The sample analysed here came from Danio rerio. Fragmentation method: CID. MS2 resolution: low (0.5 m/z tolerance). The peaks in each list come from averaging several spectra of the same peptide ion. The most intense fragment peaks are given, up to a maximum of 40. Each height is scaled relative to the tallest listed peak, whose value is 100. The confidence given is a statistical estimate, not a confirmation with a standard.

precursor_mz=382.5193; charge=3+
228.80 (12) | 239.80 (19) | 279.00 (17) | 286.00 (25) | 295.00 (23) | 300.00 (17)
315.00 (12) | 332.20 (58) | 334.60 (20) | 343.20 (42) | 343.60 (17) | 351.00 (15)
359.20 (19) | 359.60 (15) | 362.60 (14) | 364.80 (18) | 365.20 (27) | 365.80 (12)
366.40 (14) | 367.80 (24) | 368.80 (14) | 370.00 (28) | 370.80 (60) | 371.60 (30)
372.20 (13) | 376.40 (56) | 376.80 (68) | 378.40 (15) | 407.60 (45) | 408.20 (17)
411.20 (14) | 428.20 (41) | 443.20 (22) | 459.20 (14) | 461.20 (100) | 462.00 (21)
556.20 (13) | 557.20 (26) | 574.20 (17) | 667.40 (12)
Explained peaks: {"332.20": "y3", "461.20": "y4", "359.60": "y6++", "459.20": "y8++", "300.00": "b3", "428.20": "b4", "557.20": "b5", "343.20": "b6++", "407.60": "b7++", "411.20": "b4-NH3", "443.20": "b8++ or y4-H2O", "376.80": "precursor-H2O+++"}
Proposed peptides:
* IDAQEQEANK: very high, 99%
Modifications: none; Calculated mass: 1144.5360 Da